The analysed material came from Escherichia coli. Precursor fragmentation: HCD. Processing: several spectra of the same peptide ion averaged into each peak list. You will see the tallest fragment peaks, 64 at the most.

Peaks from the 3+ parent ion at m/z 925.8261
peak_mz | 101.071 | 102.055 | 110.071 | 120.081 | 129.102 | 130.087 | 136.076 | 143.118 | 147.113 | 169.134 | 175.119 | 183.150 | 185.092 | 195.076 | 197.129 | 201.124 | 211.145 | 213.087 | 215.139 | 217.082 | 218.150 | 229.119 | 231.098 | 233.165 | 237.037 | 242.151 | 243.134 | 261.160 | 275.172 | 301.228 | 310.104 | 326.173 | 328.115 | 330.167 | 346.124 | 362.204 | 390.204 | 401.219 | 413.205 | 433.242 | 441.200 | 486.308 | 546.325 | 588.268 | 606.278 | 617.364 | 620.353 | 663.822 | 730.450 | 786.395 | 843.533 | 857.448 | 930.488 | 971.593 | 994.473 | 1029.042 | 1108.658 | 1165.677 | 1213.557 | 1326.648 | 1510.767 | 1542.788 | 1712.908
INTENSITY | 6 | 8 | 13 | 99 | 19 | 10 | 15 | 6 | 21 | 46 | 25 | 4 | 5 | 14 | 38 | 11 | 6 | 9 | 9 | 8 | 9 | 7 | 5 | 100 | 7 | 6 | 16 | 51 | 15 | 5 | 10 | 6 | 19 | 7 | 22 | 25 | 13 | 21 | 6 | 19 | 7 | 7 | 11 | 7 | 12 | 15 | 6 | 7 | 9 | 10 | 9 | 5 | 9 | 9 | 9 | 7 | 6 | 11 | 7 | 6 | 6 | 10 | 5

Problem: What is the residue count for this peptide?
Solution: 25 amino acid residues.

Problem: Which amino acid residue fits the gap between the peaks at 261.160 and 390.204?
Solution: The separation is 129.044, consistent with glutamate (E) at residue mass 129.043.

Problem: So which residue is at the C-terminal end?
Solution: Lysine, K.

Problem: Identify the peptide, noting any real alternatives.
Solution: FLETDIPVFGIC(+162.05)LGHQLLALASGAK - 99%

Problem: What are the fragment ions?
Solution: 101.071 -> Imm-Q; 102.055 -> Imm-E; 110.071 -> Imm-H; 120.081 -> Imm-F; 129.102 -> y1-H2O+; 130.087 -> y1-NH3+; 147.113 -> y1+; 169.134 -> int PV-CO; 183.150 -> int IP-CO; 197.129 -> int PV; 201.124 -> y2-NH3+; 211.145 -> int IP; 213.087 -> int ET-H2O; 215.139 -> int LE-CO; 217.082 -> int TD; 218.150 -> y2+; 229.119 -> int DI; 231.098 -> int ET; 233.165 -> a2+; 242.151 -> int QL; 243.134 -> int LE; 261.160 -> b2+; 275.172 -> y3+; 326.173 -> int DIP; 328.115 -> int ETD-H2O; 330.167 -> int TDI; 346.124 -> int ETD; 362.204 -> y4+; 390.204 -> b3+; 401.219 -> int PVFG; 433.242 -> y5+; 546.325 -> y6+; 588.268 -> b5-H2O+; 606.278 -> b5+; 617.364 -> y7+; 730.450 -> y8+; 843.533 -> y9+; 971.593 -> y10+; 1108.658 -> y11+; 1165.677 -> y12+

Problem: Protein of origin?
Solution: Carbamoyl phosphate synthase small chain (carA, P0A6F1), residues 258 to 282.

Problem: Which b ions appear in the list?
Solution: b2, b3 and b5.

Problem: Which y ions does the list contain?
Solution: y1, y2, y3, y4, y5, y6, y7, y8, y9, y10, y11 and y12.

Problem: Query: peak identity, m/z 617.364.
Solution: What appears at m/z 617.364 is y7+, namely the last 7 residues (ALASGAK), charge 1+.